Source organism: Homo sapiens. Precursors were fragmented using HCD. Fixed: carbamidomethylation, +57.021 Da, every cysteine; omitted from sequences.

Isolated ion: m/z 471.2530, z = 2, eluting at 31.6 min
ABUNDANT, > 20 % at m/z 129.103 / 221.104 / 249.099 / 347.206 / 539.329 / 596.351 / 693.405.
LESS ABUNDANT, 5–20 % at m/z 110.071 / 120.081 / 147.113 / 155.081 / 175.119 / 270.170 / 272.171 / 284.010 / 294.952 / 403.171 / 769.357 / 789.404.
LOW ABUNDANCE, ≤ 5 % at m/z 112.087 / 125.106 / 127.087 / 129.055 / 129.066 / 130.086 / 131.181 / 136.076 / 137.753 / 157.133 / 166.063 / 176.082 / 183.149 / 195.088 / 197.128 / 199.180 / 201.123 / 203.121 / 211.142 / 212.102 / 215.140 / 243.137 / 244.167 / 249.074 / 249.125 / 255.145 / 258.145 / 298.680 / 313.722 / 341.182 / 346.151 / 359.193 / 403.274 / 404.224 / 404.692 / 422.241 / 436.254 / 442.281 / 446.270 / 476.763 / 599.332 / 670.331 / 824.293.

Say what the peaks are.
y1 = 175.119; y2 = 272.171; y4 = 442.281; y5 = 539.329; y5²⁺ = 270.170; y6 = 596.351; y6²⁺ = 298.680; y7 = 693.405; y7²⁺ = 347.206; b2 = 249.099; b3 = 346.151; b4 = 403.171; b7 = 670.331; y2-NH3 = 255.145; a2 = 221.104; int. PG-CO = 127.087; int. PG = 155.081; int. IP-CO = 183.149; int. IP = 211.142; int. GPG = 212.102; int. PGPGI = 422.241; H immonium = 110.071; R-NH3 immonium = 112.087

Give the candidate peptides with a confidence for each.
#1 [Gln->pyro-Glu]-QHPGPGIPR (confidence 95%)